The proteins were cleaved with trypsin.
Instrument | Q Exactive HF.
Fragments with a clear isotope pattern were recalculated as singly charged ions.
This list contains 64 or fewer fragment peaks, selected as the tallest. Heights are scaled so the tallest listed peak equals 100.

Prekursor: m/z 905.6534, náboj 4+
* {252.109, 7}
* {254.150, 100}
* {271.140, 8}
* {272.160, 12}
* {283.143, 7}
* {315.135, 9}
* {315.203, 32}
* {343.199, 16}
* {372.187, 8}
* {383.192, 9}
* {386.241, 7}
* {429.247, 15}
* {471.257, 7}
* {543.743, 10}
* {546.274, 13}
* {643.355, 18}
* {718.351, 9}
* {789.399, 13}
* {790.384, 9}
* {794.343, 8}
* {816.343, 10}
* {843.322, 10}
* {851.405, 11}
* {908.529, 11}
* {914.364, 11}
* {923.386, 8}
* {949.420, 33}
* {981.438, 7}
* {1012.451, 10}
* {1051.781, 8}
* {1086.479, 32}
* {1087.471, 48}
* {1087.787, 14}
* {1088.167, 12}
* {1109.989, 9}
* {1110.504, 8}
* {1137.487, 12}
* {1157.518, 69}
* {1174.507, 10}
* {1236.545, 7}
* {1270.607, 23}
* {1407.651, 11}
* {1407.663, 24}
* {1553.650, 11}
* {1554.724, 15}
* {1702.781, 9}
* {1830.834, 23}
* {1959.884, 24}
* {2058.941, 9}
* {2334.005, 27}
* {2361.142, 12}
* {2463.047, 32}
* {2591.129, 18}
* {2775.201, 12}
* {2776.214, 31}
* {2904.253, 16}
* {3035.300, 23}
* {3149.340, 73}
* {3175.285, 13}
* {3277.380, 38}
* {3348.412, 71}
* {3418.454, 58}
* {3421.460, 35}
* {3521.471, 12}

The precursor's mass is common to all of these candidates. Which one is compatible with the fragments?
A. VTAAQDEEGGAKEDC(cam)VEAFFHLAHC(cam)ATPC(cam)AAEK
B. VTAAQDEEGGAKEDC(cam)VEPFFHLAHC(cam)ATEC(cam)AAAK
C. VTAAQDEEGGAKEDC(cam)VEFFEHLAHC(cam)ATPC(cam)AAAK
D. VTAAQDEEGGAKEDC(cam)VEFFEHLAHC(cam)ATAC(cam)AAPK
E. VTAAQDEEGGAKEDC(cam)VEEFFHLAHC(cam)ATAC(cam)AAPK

Best fit: E
Series b and y, matched ions: 14 for A, 15 for B, 23 for C, 25 for D and 27 for E.

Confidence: 0.99
Ions assigned: 254.150 (b3-H2O), 271.140 (int(AAQ)), 272.160 (b3), 315.203 (y3), 343.199 (b4), 372.187 (int(TAAQ)), 386.241 (y4), 471.257 (b5), 543.743 (y10 2+), 546.274 (y5), 718.351 (y7), 789.399 (y8), 851.405 (y15 2+), 949.420 (y9), 1086.479 (y10), 1109.989 (y19 2+), 1157.518 (y11), 1270.607 (y12), 1407.663 (y13), 1554.724 (y14), 1830.834 (y16), 1959.884 (y17), 2058.941 (y18), 2334.005 (y20), 2463.047 (b22), 2591.129 (y22), 2776.214 (y25), 3149.340 (y28), 3277.380 (y29), 3348.412 (y30)